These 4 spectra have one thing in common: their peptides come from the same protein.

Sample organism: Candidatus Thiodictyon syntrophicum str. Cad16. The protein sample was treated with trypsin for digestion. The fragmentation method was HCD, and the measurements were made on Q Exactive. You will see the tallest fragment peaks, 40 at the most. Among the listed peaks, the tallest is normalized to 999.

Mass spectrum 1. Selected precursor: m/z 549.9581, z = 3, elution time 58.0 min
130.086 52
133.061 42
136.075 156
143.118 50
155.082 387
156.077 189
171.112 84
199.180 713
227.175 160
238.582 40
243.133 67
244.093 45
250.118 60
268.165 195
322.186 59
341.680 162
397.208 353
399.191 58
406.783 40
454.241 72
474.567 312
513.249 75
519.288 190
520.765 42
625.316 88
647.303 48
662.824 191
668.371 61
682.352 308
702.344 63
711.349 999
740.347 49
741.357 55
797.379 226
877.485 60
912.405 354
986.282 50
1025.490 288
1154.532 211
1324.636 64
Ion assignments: {"y4": 519.288, "y5": 682.352, "y5^2+": 341.680, "y6": 797.379, "y6^2+": 399.191, "y7": 912.405, "y8": 1025.490, "y8^2+": 513.249, "y9": 1154.532, "y11": 1324.636, "y11^2+": 662.824, "y12^2+": 711.349, "y12^3+": 474.567, "b2": 227.175, "y1-17": 130.086, "y12-18^2+": 702.344, "a2": 199.180, "int(GL-28)": 143.118, "int(PG)": 155.082, "int(GL)": 171.112, "int(LE)": 243.133, "int(IPG)": 268.165, "int(PGLE)": 397.208, "int(PGLEID)": 625.316, "imm. Y": 136.075}
Suggested sequence: IIPGLEIDDYSREK (almost certain)

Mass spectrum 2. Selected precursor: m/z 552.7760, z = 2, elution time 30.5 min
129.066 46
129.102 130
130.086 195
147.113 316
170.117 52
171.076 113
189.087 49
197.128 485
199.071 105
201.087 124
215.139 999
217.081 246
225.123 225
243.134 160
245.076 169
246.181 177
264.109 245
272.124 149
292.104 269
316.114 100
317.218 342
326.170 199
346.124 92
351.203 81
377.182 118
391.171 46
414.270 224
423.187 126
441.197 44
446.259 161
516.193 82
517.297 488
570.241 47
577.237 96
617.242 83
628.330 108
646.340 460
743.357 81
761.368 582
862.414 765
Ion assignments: {"y1": 147.113, "y2": 246.181, "y3": 317.218, "y4": 446.259, "y5": 517.297, "y6": 646.340, "y7": 761.368, "y8": 862.414, "b2": 243.134, "y1-18": 129.102, "y1-17": 130.086, "y6-18": 628.330, "y7-18": 743.357, "b2-18": 225.123, "b3-18": 326.170, "b4-18": 441.197, "b5-18": 570.241, "a2": 215.139, "int(TD-28)": 189.087, "int(TD-18)": 199.071, "int(EA)": 201.087, "int(TD)": 217.081, "int(DE)": 245.076, "int(AEA)": 272.124, "int(DEA)": 316.114, "int(TDE)": 346.124}
Suggested sequence: ELTDEAEAVK (almost certain)

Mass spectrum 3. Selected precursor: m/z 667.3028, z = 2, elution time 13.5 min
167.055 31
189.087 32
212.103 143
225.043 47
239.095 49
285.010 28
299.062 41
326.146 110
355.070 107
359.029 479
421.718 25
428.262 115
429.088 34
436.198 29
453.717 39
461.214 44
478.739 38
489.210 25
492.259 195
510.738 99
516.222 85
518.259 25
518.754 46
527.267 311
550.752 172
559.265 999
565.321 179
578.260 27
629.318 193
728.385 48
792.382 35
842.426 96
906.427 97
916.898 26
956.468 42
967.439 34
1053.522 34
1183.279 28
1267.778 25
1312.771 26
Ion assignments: {"y4": 492.259, "y5": 629.318, "y6": 792.382, "y7": 906.427, "y7^2+": 453.717, "y8^2+": 510.738, "y9^2+": 559.265, "y4-64": 428.262, "y5-64": 565.321, "y6-64": 728.385, "y7-64": 842.426, "y7-64^2+": 421.718, "y8-64": 956.468, "y8-64^2+": 478.739, "y9-64": 1053.522, "y9-64^2+": 527.267, "y9-17^2+": 550.752, "a2": 189.087, "int(PN)": 212.103, "int(PNN)": 326.146, "int(PNNY)": 489.210}
Suggested sequence: TDPNNYHGM(ox)LR (almost certain)

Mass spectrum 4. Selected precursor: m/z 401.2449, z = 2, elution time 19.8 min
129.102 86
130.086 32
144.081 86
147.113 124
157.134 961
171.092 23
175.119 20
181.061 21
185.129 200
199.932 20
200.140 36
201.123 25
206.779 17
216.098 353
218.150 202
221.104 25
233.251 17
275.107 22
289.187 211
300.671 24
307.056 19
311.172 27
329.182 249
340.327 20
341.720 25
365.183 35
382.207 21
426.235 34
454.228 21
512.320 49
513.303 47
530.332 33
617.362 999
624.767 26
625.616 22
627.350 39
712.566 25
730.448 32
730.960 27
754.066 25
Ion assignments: {"y1": 147.113, "y2": 218.150, "y3": 289.187, "y5": 530.332, "y6": 617.362, "y7": 730.448, "b2": 185.129, "b5": 513.303, "y1-18": 129.102, "y1-17": 130.086, "y2-18": 200.140, "y2-17": 201.123, "y6-17^2+": 300.671, "b4-18": 382.207, "a2": 157.134, "int(SQ)": 216.098, "int(LSQ-18)": 311.172, "int(LSQ)": 329.182}
Suggested sequence: ALSQLAAK (almost certain)

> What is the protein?
Malate dehydrogenase (mdh, A0A2K8U6U5).

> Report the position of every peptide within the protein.
TDPNNYHGMLR (151-161), ALSQLAAK (167-174), IIPGLEIDDYSREK (296-309), ELTDEAEAVK (316-325).

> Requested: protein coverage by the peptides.
43 of its 328 residues (13%).